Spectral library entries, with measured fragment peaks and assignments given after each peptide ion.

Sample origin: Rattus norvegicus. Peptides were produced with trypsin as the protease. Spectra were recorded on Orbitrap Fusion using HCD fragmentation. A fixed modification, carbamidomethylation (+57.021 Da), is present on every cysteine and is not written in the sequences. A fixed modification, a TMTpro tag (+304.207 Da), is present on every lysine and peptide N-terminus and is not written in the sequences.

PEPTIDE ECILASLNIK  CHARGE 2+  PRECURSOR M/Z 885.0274
120.081 <7>
136.076 <6>
173.150 <4>
175.119 <4>
176.160 <4>
178.166 <5>
212.576 <39>
230.170 <39>
232.177 <13>
246.127 <5> "int. CI-CO"
248.194 <4>
251.204 <3>
274.122 <3> "int. CI"
301.556 <7>
304.230 <5>
305.214 <33> "whole tag"
323.224 <5>
348.256 <3>
376.251 <4>
388.288 <18>
390.304 <10>
406.262 <15> "a1"
410.731 <6>
418.298 <26>
420.241 <3>
424.288 <5>
434.257 <53> "b1"
436.256 <4>
450.316 <4>
451.320 <100> "y1"
452.282 <9>
503.278 <9>
533.325 <5>
564.404 <25> "y2"
566.292 <19> "a2"
566.346 <4>
581.363 <5>
594.287 <64> "b2"
616.362 <8>
622.388 <4>
661.419 <7> "y3-NH3"
678.446 <32> "y3"
679.377 <40> "a3"
707.371 <63> "b3"
728.430 <7>
791.530 <10> "y4"
792.460 <9> "a4"
820.455 <62> "b4"
863.497 <4> "a5"
864.512 <3>
878.562 <18> "y5"
891.493 <41> "b5"
912.550 <4>
949.599 <17> "y6"
950.529 <4> "a6"
960.514 <25> "b6-H2O"
978.525 <21> "b6"
1062.682 <9> "y7"
1073.598 <14> "b7-H2O"
1205.651 <22> "b8"
1318.733 <6> "b9"
1608.907 <5>
1611.915 <6>
1613.926 <7>
Probability correct: 99%

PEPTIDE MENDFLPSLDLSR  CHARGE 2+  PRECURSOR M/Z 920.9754
120.081 <8> "F immonium"
136.076 <3>
158.092 <10> "y1-NH3"
167.081 <6> "int. PS-H2O"
175.119 <34> "y1"
185.092 <6> "int. PS"
201.123 <5> "int. SL"
230.170 <10>
232.177 <3>
233.180 <5>
245.124 <9> "y2-NH3"
262.151 <6> "y2"
280.165 <7> "int. LPS-H2O"
298.176 <3> "int. LPS"
305.214 <17> "whole tag"
316.150 <4> "int. SLD"
340.197 <5>
357.224 <8> "y3-H2O"
358.208 <4> "y3-NH3"
375.235 <100> "y3"
377.145 <3> "int. NDF"
395.192 <6>
408.260 <12> "a1"
413.203 <29> "int. PSLD"
436.255 <23> "b1"
451.319 <4>
473.235 <5> "y4-NH3"
490.262 <9> "y4"
498.292 <4>
508.276 <3>
526.287 <6> "int. PSLDL"
537.302 <3> "a2"
565.297 <11> "b2"
595.308 <3>
603.345 <3> "y5"
679.340 <6> "b3"
690.378 <3> "y6"
727.398 <5>
769.419 <4> "y7-H2O"
770.404 <9> "y7-NH3"
787.430 <34> "y7"
794.367 <45> "b4"
900.514 <8> "y8"
913.440 <7> "a5"
941.435 <26> "b5"
1026.526 <5> "a6"
1029.573 <5> "y9-H2O"
1047.583 <64> "y9"
1054.519 <19> "b6"
1145.585 <3> "y10-NH3"
1162.611 <4> "y10"
1276.653 <10> "y11"
1387.681 <3> "y12-H2O"
1405.693 <6> "y12"
1662.785 <8>
1663.785 <9>
1666.796 <3>
1667.800 <7>
1668.803 <12>
1679.807 <11>
1680.807 <21>
1683.812 <6>
1684.819 <12>
1685.825 <22>
Probability correct: 99%

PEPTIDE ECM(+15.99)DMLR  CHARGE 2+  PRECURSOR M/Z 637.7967
120.081 <6>
156.113 <5>
157.108 <4> "y1-H2O"
158.092 <12> "y1-NH3"
173.128 <5>
175.119 <59> "y1"
212.922 <4>
212.929 <8>
217.137 <8>
230.170 <11>
232.177 <2>
233.180 <4>
244.075 <3>
245.132 <4>
271.176 <8> "y2-NH3"
288.203 <6> "y2"
293.661 <4>
305.214 <7> "whole tag"
342.213 <10>
359.101 <10>
384.206 <6>
388.288 <2>
392.246 <3>
396.679 <2>
402.216 <6> "y3-NH3"
406.262 <6> "a1"
418.298 <2>
419.243 <100> "y3"
434.257 <21> "b1"
451.320 <5>
477.299 <3>
481.835 <7>
488.264 <3>
490.142 <3>
517.242 <4> "y4-NH3"
534.270 <7> "y4"
535.250 <6>
547.285 <7>
554.266 <4>
563.270 <16>
566.292 <4> "a2"
591.291 <8>
594.287 <7> "b2"
605.797 <36> "parent-CH4SO^2"
617.306 <3> "y5-CH4SO"
760.310 <4>
777.338 <18> "y6-CH4SO"
792.351 <41> "b4-CH4SO"
856.349 <8> "b4"
923.392 <12> "b5-CH4SO"
979.417 <3>
981.424 <5>
1032.427 <5>
1033.428 <10>
1035.435 <7>
1036.433 <9>
1049.451 <20>
1050.452 <34>
1053.462 <36>
1055.468 <30>
1056.469 <32>
1079.451 <3>
1080.451 <3>
1081.454 <3>
Probability correct: 99%

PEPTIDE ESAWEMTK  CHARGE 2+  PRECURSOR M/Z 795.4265
158.092 <7>
159.092 <5> "W immonium"
175.119 <14>
183.149 <4>
211.144 <4>
230.170 <39>
232.140 <13>
232.177 <6>
233.180 <11>
248.194 <5>
305.214 <32> "whole tag"
348.257 <9>
376.251 <29>
388.287 <8>
392.246 <14>
406.204 <100>
406.262 <12> "a1"
418.298 <16>
434.256 <33> "b1"
451.320 <37> "y1"
476.315 <8>
493.294 <4> "a2"
503.279 <4> "b2-H2O"
503.306 <5>
504.310 <52>
505.331 <4>
506.334 <5>
510.308 <4>
521.289 <26> "b2"
531.383 <12>
548.372 <6>
552.367 <19> "y2"
564.331 <10> "a3"
574.315 <5> "b3-H2O"
589.399 <13>
592.326 <28> "b3"
593.366 <9>
617.394 <24>
665.284 <5>
671.348 <5>
683.407 <20> "y3"
706.450 <5>
750.409 <9> "a4"
757.477 <10>
764.352 <6>
778.405 <16> "b4"
812.450 <10> "y4"
907.448 <28> "b5"
957.464 <4>
974.489 <37>
998.529 <8> "y5"
1038.488 <9> "b6"
1087.573 <5>
1156.599 <5> "y7"
1198.608 <5>
1286.664 <4>
1361.711 <7>
1414.740 <6>
1415.724 <8>
1416.726 <11>
1429.719 <5>
1430.715 <8>
1432.749 <36>
1435.731 <10>
Probability correct: 99%

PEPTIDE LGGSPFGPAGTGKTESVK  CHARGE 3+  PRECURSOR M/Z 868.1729
124.087 <5>
175.156 <6>
212.736 <17>
212.742 <11>
230.170 <59>
232.177 <11>
233.180 <11>
248.193 <8>
304.230 <6>
305.214 <54> "whole tag"
348.256 <4>
388.287 <15>
390.303 <17> "a1"
418.298 <39> "b1"
424.287 <29>
440.283 <4>
451.319 <100> "y1"
452.282 <77>
468.278 <12>
475.320 <11> "b2"
525.299 <27>
532.341 <11> "b3"
537.371 <9>
548.372 <34>
550.388 <6> "y2"
565.366 <27>
566.347 <10>
591.378 <16> "a4"
601.362 <9> "b4-H2O"
610.388 <13>
619.373 <37> "b4"
637.420 <14> "y3"
638.382 <17>
653.379 <15>
666.414 <7>
694.409 <57>
765.480 <7>
766.462 <4> "y4"
793.477 <20> "y10^2"
813.408 <17>
835.498 <7> "a6"
841.997 <5> "y11^2"
863.494 <10> "b6"
864.480 <6>
870.509 <4> "y12^2"
871.519 <25>
920.516 <14> "b7"
922.520 <13>
942.450 <15>
1041.519 <11>
1082.547 <6>
1170.564 <10>
1223.192 <11>
1283.649 <8>
1284.599 <10>
1357.777 <5>
1573.779 <5>
1574.783 <22>
1577.788 <8>
1578.791 <10>
1579.802 <19>
1582.883 <6>
1827.014 <5>
2286.236 <4>
Probability correct: 99%

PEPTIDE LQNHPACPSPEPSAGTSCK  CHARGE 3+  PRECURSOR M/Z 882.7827
120.893 <6>
138.858 <6>
141.066 <6>
146.985 <6>
149.038 <6>
170.642 <7>
180.862 <6>
204.676 <7>
212.742 <100>
212.749 <32>
216.218 <6>
227.102 <9>
230.170 <14>
232.177 <7>
238.118 <7>
245.005 <7>
249.661 <8>
301.556 <18>
305.214 <13> "whole tag"
315.741 <8>
322.241 <10>
323.224 <8>
329.127 <13> "int. PAC"
361.826 <8>
385.235 <13>
388.287 <13>
399.232 <9> "b4^2"
418.020 <10>
418.298 <12> "b1"
437.048 <7>
438.062 <8>
451.320 <23> "y1"
474.254 <7>
483.278 <13> "b6^2"
490.359 <7>
517.789 <7>
544.375 <7>
546.355 <19> "b2"
611.349 <9> "y2"
660.399 <30> "b3"
697.384 <7>
769.462 <12> "a4"
779.099 <7>
792.495 <7>
797.459 <32> "b4"
843.180 <8>
856.454 <10> "y5"
927.486 <10> "y6"
938.390 <8>
969.118 <8>
1097.582 <9>
1111.569 <25> "y8"
1522.741 <8>
1542.174 <10>
1797.483 <10>
2223.837 <10>
2663.038 <8>
Probability correct: 99%